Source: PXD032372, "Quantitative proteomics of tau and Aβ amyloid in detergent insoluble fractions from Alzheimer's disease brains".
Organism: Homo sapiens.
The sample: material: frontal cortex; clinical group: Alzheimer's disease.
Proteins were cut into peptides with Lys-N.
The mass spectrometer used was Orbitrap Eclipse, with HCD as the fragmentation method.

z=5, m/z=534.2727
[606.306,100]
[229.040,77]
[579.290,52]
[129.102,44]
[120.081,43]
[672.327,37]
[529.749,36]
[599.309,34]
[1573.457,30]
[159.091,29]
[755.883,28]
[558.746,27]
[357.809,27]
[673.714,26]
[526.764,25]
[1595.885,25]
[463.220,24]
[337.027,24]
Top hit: KEQEC(cam)RNIVWIAEC(cam)IAQRHRA, 60%
Measured neutral mass: 2666.327 Da
Assignments: 606.306 [y10(2+)], 579.290 [b9(2+)], 672.327 [b10(2+)], 529.749 [b8(2+)], 159.091 [imm W], 755.883 [y12(2+)]